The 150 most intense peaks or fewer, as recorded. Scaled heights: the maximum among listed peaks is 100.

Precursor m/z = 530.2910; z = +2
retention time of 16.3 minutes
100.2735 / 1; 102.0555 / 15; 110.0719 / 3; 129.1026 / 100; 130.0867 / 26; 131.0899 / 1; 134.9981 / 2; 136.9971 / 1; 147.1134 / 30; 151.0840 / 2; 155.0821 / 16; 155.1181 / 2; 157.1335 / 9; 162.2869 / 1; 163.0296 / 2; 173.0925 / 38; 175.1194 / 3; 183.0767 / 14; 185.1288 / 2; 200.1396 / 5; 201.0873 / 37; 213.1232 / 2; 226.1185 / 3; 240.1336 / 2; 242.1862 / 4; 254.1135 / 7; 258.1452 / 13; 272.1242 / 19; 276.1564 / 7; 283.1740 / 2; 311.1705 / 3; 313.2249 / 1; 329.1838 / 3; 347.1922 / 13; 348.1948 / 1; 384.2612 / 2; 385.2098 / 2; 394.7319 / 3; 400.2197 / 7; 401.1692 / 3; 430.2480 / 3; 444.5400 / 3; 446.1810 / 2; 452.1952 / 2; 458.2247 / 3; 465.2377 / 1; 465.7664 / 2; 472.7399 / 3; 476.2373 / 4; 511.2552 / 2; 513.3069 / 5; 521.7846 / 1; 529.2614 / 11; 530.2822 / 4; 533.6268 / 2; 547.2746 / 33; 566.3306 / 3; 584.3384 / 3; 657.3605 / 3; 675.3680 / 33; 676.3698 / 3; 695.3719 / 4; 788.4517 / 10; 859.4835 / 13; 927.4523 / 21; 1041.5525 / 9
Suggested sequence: EAALKAEAEK
Confidence: confident, 99%
Elemental formula: C45H78N12O17
Theoretical neutral mass: 1058.5608 Da
Mass error: +6.3 ppm
Intensity explained: 82%
Backbone bonds with an ion: 9 of 9
Protein match: Ion-translocating oxidoreductase complex subunit E (rnfE, A0AA87NNU9)
Location: 237-246
Residues whose order the peaks leave open: none
Labelled peaks: [(129.1026, "y1-H2O"), (173.0925, "a2"), (201.0873, "b2"), (547.2746, "y5"), (675.3680, "y6"), (147.1134, "y1"), (130.0867, "y1-NH3"), (272.1242, "b3"), (102.0555, "a1"), (183.0767, "b2-H2O"), (859.4835, "y8"), (258.1452, "y2-H2O"), (347.1922, "y3"), (788.4517, "y7"), (157.1335, "int AL-CO"), (254.1135, "b3-H2O"), (400.2197, "int KAEA"), (276.1564, "y2"), (200.1396, "int KA"), (513.3069, "b5"), (695.3719, "b7-H2O"), (476.2373, "y4"), (242.1862, "int LK"), (676.3698, "y6 isotope"), (401.1692, "int AEAE"), (430.2480, "y8++"), (584.3384, "b6"), (458.2247, "y4-H2O"), (329.1838, "y3-H2O"), (566.3306, "b6-H2O"), (657.3605, "y6-H2O"), (394.7319, "y7++"), (384.2612, "int AALK"), (385.2098, "b4"), (465.7664, "y9++"), (185.1288, "int AL"), (313.2249, "int ALK"), (131.0899, "y1-NH3 isotope"), (348.1948, "y3 isotope")]

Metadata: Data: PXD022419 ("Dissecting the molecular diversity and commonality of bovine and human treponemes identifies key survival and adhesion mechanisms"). Experimental condition: material: cell pellet. Protease used: trypsin. Acquisition was done on Q Exactive.